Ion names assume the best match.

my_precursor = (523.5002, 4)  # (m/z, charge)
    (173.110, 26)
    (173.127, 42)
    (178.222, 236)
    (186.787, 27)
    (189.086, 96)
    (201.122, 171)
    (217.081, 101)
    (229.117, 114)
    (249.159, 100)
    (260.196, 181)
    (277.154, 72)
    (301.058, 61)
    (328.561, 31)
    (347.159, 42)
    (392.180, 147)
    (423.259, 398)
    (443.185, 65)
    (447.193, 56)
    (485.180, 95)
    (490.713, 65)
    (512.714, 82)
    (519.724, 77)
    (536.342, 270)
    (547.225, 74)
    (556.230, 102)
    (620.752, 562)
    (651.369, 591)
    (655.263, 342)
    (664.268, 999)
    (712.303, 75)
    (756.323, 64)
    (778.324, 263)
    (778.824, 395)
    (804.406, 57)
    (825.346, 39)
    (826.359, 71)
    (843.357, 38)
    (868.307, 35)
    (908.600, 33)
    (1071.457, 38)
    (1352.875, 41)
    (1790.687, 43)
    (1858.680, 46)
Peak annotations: 173.127 = int(SL-28), 189.086 = a2, 201.122 = int(SL), 217.081 = b2, 229.117 = int(LD), 249.159 = int(IY-28), 260.196 = y2, 277.154 = int(IY), 392.180 = int(DIY), 423.259 = y3, 443.185 = b12^3+, 485.180 = b4, 519.724 = b9^2+, 536.342 = y4, 620.752 = b11^2+, 651.369 = y5, 655.263 = b12-18^2+, 664.268 = b12^2+, 712.303 = b13-17^2+, 778.324 = b14^2+, 778.824 = b14^2+ 13C, 826.359 = b7
Best match: SEMHANRPDSDSLDIYLK (prob. 99%)
PTMs: none; Calculated mass: 2089.9739 Da; Bond coverage: 10 of 17; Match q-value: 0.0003; Organism: Mycolicibacterium smegmatis

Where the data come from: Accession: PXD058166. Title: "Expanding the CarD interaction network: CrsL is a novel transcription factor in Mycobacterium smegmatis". The analysed material came from Mycolicibacterium smegmatis. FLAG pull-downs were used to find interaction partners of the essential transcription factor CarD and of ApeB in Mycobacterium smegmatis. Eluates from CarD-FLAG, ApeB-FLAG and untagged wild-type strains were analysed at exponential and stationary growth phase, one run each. Experimental condition: material: cells; genotype: ApeB-FLAG; treatment: anhydrotetracycline induction; dose: 10 ng/mL anhydrotetracycline; time: exponential phase (6 h); medium: Middlebrook 7H9 with 0.2% glycerol and 0.05% Tween 80; extract: anti-FLAG immunoprecipitation eluate. Digestion was done with trypsin. Instrument: Orbitrap Fusion Lumos (fragmentation by HCD).